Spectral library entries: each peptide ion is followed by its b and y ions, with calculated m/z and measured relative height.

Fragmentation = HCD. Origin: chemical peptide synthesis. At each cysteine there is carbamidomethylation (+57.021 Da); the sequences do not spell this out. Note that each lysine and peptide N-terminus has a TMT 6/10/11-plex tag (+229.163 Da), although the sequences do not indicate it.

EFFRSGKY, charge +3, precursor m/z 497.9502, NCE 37
182.08	26	y1
359.21	44	b1
405.23	20	b4 2+
420.25	4	y5 2+
493.78	5	y6 2+
506.28	89	b2
539.34	24	y2
567.32	40	y7 2+
596.36	53	y3
653.35	44	b3
683.39	100	y4
953.50	12	b6

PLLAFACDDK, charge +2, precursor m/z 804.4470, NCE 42
327.22	9	b1
376.28	91	y1
440.31	100	b2
491.30	40	y2
553.39	69	b3
606.33	10	y3
624.43	55	b4
766.36	13	y4
771.50	19	b5
837.40	16	y5
842.53	9	b6
984.47	13	y6
1002.56	2	b7
1055.50	12	y7
1117.59	3	b8
1168.59	7	y8
1232.62	3	b9
1281.67	2	y9

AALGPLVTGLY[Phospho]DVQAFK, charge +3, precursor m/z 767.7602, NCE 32
301.21	5	b1
372.24	12	b2
376.28	99	y1
485.33	18	b3
523.34	91	y2
542.35	36	b4
594.38	100	y3
722.44	79	y4
725.86	7	y10 2+
752.49	58	b6
821.51	16	y5
851.56	92	b7
936.54	19	y6
952.60	54	b8
1009.62	25	b9
1122.71	9	b10
1179.56	20	y7
1349.67	10	y9

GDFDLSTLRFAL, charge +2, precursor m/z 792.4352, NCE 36
132.10	7	y1
203.14	7	y2
287.19	6	b1
402.22	62	b2
506.31	12	y4
549.29	7	b3
617.84	35	b9 2+
619.39	8	y5
664.31	100	b4
691.37	13	b10 2+
720.44	6	y6
726.89	11	b11 2+
777.40	22	b5
807.47	18	y7
864.43	17	b6
920.56	83	y8
965.48	20	b7
1035.58	6	y9
1078.56	10	b8
1182.65	26	y10
1297.68	9	y11

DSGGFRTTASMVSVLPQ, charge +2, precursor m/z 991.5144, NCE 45
147.08	54	y1
244.13	100	y2
345.20	26	b1
357.21	2	y3
432.23	5	b2
489.25	5	b3
526.27	2	b8 2+
546.27	12	b4
561.79	3	b9 2+
605.31	30	b10 2+
670.83	32	b11 2+
693.34	10	b5
720.36	20	b12 2+
763.88	20	b13 2+
813.41	2	b14 2+
849.44	2	b6
1209.61	7	b10
1340.65	5	b11
1439.72	2	b12

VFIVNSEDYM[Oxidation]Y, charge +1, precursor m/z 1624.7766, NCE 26
329.12	3	y2
329.24	28	b1
476.31	36	b2
589.39	73	b3
688.46	100	b4
802.50	53	b5
889.53	27	b6
937.32	5	y7
1018.58	43	b7
1036.39	4	y8
1133.60	91	b8
1296.67	43	b9
1443.70	13	b10

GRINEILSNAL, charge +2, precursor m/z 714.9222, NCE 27
132.10	1	y1
203.14	6	y2
317.18	4	y3
400.23	6	b5 2+
404.21	4	y4
456.78	8	b6 2+
513.32	18	b7 2+
517.30	2	y5
556.83	12	b8 2+
613.86	57	b9 2+
630.38	2	y6
649.37	100	b10 2+
799.46	3	b5
912.55	5	b6
1025.63	8	b7
1112.66	3	b8
1226.71	2	b9

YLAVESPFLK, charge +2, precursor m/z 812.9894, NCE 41
376.28	64	y1
393.23	96	b1
489.36	35	y2
506.32	77	b2
577.35	100	b3
636.43	9	y3
676.42	41	b4
733.48	64	y4
805.47	44	b5
820.51	32	y5
892.50	26	b6
949.56	19	y6
1048.62	12	y7
1119.66	11	y8
1136.62	6	b8
1232.75	6	y9
1249.70	2	b9

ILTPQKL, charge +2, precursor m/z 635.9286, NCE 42
343.25	71	b1
357.74	2	y4 2+
456.34	50	b2
489.36	29	y2
557.39	55	b3
570.38	5	b6 2+
617.42	12	y3
654.44	1	b4
714.47	100	y4
782.50	6	b5
815.52	17	y5
928.60	11	y6

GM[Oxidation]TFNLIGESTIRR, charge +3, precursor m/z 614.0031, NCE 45
175.12	100	y1
222.66	1	y3 2+
273.18	4	y4 2+
287.19	21	b1
316.70	17	y5 2+
331.22	4	y2
381.22	3	y6 2+
409.73	9	y7 2+
434.23	19	b2
444.30	4	y3
466.27	7	y8 2+
522.81	4	y9 2+
535.27	41	b3
545.35	3	y4
579.83	3	y10 2+
632.38	10	y5
653.37	30	y11 2+
682.34	14	b4
703.89	4	y12 2+
761.43	4	y6
796.39	34	b5
818.45	31	y7
909.47	4	b6
931.53	10	y8
1044.62	1	y9
1158.66	1	y10

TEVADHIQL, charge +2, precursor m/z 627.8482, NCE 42
132.10	5	y1
260.16	4	y2
331.22	9	b1
441.73	17	b6 2+
460.26	26	b2
559.33	18	b3
630.37	14	b4
745.39	100	b5
882.45	4	b6

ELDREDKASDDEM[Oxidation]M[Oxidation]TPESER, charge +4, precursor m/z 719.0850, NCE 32
175.12	3	y1
309.15	2	y5 2+
391.19	2	y3
494.25	4	b6 2+
539.95	11	b10 3+
578.30	13	b11 3+
587.32	2	b3
617.29	9	y5
621.31	3	b12 3+
670.32	4	b13 3+
718.34	3	y6
719.33	100	b14 3+
753.02	3	b15 3+
763.01	1	y17 3+
828.38	1	b17 3+
865.37	1	y7
866.94	1	b11 2+
900.41	1	b19 3+
931.46	2	b12 2+